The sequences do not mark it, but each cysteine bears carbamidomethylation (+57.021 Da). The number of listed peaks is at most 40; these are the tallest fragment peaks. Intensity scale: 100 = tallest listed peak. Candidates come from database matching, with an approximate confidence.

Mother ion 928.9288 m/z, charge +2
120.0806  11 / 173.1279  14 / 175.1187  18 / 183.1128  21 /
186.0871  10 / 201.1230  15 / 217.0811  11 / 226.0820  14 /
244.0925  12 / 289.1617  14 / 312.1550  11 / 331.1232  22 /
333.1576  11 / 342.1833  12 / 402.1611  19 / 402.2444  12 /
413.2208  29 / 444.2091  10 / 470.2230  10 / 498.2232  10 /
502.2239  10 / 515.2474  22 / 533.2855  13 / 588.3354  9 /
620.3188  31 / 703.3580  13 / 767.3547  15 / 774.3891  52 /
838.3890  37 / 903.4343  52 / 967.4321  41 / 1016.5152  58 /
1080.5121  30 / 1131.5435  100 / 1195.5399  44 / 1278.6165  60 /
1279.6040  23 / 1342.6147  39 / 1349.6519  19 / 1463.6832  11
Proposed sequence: LSENAFDLEAM[+15.9949]SMLNR (very strong)
Mass error: -0.7 ppm | Cleavages seen: 13 of 15 | Measured neutral mass: 1855.843 Da
Assignments: [(175.1187, "y1 +R"), (289.1617, "y2 +N"), (402.2444, "y3 +L"), (533.2855, "y4 +M"), (620.3188, "y5 +S"), (767.3547, "y6 +M[+15.9949]"), (838.3890, "y7 +A"), (967.4321, "y8 +E"), (1080.5121, "y9 +L"), (1195.5399, "y10 +D"), (1342.6147, "y11 +F"), (201.1230, "b2 +LS"), (444.2091, "b4 +EN"), (515.2474, "b5 +A"), (703.3580, "y6-CH4SO"), (774.3891, "y7-CH4SO"), (903.4343, "y8-CH4SO"), (1016.5152, "y9-CH4SO"), (1131.5435, "y10-CH4SO"), (1278.6165, "y11-CH4SO"), (1349.6519, "y12-CH4SO"), (1463.6832, "y13-CH4SO"), (183.1128, "b2-H2O"), (312.1550, "b3-H2O"), (498.2232, "b5-NH3"), (173.1279, "a2"), (186.0871, "internal-NA"), (217.0811, "internal-SE"), (226.0820, "internal-EN-H2O"), (244.0925, "internal-EN"), (331.1232, "internal-SEN"), (333.1576, "internal-NAF"), (402.1611, "internal-SENA"), (120.0806, "imm F")]

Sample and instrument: Protease: trypsin. Instrument = Orbitrap Fusion Lumos.